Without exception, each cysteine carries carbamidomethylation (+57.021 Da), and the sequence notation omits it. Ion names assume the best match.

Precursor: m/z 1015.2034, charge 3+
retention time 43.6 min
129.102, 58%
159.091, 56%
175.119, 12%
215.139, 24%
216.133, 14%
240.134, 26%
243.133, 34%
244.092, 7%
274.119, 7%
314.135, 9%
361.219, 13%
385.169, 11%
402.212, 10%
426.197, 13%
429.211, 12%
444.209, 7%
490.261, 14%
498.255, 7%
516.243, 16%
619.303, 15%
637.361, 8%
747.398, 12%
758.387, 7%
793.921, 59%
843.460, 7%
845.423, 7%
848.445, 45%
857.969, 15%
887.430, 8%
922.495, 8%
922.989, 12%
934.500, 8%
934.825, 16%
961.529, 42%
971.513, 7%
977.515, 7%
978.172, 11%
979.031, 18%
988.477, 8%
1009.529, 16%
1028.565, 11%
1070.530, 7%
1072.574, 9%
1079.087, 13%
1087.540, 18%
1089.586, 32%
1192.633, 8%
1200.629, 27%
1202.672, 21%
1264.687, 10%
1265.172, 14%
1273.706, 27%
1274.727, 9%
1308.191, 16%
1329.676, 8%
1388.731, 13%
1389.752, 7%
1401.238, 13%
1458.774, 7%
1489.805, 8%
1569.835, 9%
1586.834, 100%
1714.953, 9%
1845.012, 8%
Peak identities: y14 at 1586.834; y14²⁺ at 793.921; W immonium at 159.091; y7 at 848.445; y8 at 961.529; b2 at 243.133; y9 at 1089.586; y11 at 1273.706; b10 at 1200.629; a2 at 215.139; y10 at 1202.672; y17²⁺ at 979.031; b9 at 1087.540; b4 at 516.243; prec-NH3³⁺ at 1009.529; y23²⁺ at 1308.191; y15²⁺ at 857.969; y5 at 619.303; int. SK at 216.133; y4 at 490.261; y24²⁺ at 1401.238; y12 at 1388.731; y3 at 361.219; y19²⁺ at 1079.087; b3 at 429.211; y6 at 747.398; y1 at 175.119; y16²⁺+i at 922.989; int. PTDA at 385.169; y18²⁺ at 1028.565; int. WSK at 402.212; y22²⁺ at 1264.687; int. PTD at 314.135; y9-NH3 at 1072.574; b7 at 887.430; y11²⁺ at 637.361; y16²⁺ at 922.495; b8 at 988.477; b11 at 1329.676; int. WS at 274.119; int. PTDAL at 498.255; b7²⁺ at 444.209; int. NE at 244.092; b6 at 758.387
Best candidate: IEWSKNETVIEKPTDALQITKEEVSR, very strong
Molecular formula: C133H219N35O46
Calculated monoisotopic mass: 3042.5873 Da
Precursor mass error: +0.3 ppm
Backbone bonds with an ion: 21 of 25
Protein match: Titin (TTN, Q8WZ42)
Species: Homo sapiens

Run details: This one is from Homo sapiens. Conditions of this sample: clinical group: histologically normal; time: fetal; material: heart; extract: basic reversed-phase peptide fractionation; method: basic reversed-phase fractionation, LTQ Orbitrap Elite; fraction: 02. Enzyme used for proteolysis: trypsin. The data were collected using HCD fragmentation.